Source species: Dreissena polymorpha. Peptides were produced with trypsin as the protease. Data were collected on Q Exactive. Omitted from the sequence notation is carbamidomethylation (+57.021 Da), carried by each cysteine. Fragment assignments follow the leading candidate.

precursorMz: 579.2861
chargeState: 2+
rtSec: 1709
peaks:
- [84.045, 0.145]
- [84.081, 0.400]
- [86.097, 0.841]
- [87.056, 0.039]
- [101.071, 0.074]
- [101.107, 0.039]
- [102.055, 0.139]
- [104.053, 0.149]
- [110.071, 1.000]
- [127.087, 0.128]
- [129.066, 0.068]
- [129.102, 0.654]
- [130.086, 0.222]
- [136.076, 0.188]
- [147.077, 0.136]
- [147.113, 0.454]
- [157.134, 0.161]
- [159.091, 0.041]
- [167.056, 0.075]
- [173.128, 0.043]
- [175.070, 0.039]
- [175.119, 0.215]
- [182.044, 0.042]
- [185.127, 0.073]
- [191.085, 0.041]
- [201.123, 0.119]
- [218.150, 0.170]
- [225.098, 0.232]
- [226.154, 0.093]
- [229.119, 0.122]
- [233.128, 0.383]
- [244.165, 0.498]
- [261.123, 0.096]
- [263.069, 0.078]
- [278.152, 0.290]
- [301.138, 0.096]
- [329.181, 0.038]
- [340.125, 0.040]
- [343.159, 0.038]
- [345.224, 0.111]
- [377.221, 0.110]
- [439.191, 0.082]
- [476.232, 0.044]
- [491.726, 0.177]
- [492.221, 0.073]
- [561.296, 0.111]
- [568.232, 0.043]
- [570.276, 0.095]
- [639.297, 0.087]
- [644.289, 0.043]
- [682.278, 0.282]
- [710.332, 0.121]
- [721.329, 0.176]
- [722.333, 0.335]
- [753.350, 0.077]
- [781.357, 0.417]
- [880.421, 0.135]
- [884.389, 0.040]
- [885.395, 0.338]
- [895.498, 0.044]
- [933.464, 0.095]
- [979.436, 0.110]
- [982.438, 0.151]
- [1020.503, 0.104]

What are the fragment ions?
y1 +K = 147.11; y2 +M = 278.15; y3 +V = 377.22; y8 = 933.46; y9 +S = 1020.50; b2 +HS = 225.10; b3 +D = 340.13; b4 +V = 439.19; b5 +E = 568.23; b6 +N = 682.28; b8 +VV = 880.42; y1-H2O = 129.10; y1-NH3 = 130.09; y2-NH3 = 261.12; precursor-H2O++ = 570.28; int. VEN = 343.16; imm(E-H2O) = 84.05; imm(K-NH3) = 84.08; imm(N) = 87.06; imm(K) = 101.11; imm(E) = 102.06; imm(M) = 104.05; imm(H) = 110.07

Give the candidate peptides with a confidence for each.
HSDVENVVMK
Match confidence: firm, 99%
Probably co-isolated: SSPYCTDVAR [z=2] - b2 = 175.07; y1 = 175.12; y3 = 345.22; y5 = 561.30; y6 = 721.33; y7 = 884.39